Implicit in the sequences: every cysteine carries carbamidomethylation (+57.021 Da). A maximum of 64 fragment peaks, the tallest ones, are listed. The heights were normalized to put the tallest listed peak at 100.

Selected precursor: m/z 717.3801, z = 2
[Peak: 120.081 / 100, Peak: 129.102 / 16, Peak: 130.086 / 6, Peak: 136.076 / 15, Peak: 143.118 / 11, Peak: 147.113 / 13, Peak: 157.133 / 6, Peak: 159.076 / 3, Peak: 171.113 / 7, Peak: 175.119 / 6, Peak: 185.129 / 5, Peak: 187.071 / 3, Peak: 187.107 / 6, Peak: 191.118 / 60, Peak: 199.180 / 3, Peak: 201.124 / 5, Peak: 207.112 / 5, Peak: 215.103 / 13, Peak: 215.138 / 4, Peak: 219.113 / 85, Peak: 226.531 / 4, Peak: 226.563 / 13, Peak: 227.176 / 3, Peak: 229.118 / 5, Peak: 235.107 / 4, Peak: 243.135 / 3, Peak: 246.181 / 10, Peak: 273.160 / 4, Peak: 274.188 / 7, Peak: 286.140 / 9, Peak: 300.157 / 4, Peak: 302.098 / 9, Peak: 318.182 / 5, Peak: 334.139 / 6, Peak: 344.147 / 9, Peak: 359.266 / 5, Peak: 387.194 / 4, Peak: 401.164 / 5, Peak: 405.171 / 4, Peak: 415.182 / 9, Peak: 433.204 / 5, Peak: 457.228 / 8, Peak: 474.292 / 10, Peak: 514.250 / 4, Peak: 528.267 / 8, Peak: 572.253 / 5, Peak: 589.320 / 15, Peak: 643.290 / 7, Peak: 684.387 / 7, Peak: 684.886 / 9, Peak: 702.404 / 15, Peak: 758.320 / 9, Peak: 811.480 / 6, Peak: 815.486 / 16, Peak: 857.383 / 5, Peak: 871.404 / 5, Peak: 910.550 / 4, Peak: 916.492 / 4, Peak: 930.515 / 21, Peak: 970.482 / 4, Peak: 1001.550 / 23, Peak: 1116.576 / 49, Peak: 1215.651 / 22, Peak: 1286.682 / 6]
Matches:
1) FAVDADLIDDIVK, 99%
Elemental formula: C65H104N14O22; Precursor mass error: +0.5 ppm; Matched intensity: 79%; Bond coverage: 12 of 12; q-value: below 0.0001; From protein: Beta sliding clamp (Ferpe_1608, H9UDS4); Protein positions: 69-81; Protein's organism: Fervidobacterium pennivorans; Cleavage: one end was not made by the enzyme; Residues whose order the peaks leave open: none
Marked peaks: 120.081: immonium F, 129.102: y1-H2O, 130.086: y1-NH3, 143.118: int(AV-CO), 147.113: y1, 159.076: int(DA-CO), 171.113: int(AV), 187.071: int(DA), 187.107: int(VD-CO), 191.118: a2, 199.180: int(LI-CO), 201.124: int(DL-CO), 215.103: int(VD), 219.113: b2, 227.176: int(LI), 229.118: int(DL), 246.181: y2, 286.140: int(AVD), 300.157: int(ADL), 302.098: int(DAD), 318.182: b3, 344.147: int(IDD), 359.266: y3, 401.164: int(VDAD), 415.182: int(DADL), 433.204: b4, 457.228: int(DLID), 474.292: y4, 589.320: y5, 684.387: y6-H2O, 702.404: y6, 815.486: y7, 930.515: y8, 1001.550: y9, 1116.576: y10, 1215.651: y11, 1286.682: y12

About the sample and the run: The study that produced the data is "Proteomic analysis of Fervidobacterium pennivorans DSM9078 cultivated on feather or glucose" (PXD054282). Sample origin: Fervidobacterium pennivorans DSM 9078. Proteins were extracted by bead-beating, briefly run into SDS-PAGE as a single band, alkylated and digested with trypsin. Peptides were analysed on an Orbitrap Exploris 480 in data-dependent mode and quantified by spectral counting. Sample conditions: strain: DSM 9078; genome: CP003260. The sample was digested using trypsin. Data were collected on Orbitrap Exploris 480.